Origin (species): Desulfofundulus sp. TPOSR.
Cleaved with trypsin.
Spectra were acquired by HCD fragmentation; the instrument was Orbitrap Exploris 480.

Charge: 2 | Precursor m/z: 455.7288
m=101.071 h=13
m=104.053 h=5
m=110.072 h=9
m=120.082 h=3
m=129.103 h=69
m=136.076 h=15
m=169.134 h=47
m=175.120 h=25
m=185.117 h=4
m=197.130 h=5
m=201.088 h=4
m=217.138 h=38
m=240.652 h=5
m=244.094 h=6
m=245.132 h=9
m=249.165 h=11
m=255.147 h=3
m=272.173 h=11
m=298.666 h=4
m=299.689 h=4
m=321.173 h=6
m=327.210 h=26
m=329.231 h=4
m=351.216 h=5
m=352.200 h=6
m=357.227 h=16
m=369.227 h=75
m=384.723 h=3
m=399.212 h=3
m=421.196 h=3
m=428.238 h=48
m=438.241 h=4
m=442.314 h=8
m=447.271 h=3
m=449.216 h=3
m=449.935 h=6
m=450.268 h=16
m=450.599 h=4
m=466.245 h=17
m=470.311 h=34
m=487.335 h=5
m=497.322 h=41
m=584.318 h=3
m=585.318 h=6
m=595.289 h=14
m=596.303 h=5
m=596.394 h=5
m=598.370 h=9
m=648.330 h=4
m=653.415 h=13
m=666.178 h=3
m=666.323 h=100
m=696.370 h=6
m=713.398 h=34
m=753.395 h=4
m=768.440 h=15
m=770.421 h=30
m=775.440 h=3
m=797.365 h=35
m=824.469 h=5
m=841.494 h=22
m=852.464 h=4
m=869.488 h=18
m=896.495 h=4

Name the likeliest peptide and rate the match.
LMAEYQR (prob. 98%)

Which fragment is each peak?
y1	175.120
y3	466.245
y4	595.289
y5	666.323
y6	797.365
b2	245.132
y3-NH3	449.216
a2	217.138
imm(Q)	101.071
imm(M)	104.053
imm(Y)	136.076

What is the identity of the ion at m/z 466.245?
At m/z 466.245: y3, corresponding to the last 3 residues (YQR), charge 1+.

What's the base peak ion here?
m/z 666.323 is due to y5, that is, the last 5 residues (AEYQR), charge 1+.

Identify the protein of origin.
tRNA (Adenine22-N1)-methyltransferase (SAMN02745219_03361, A0A1M6M861, Desulfofundulus thermosubterraneus), residues 189 to 195.

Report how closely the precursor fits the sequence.
The computed m/z is 455.7262; the error is therefore +5.7 ppm.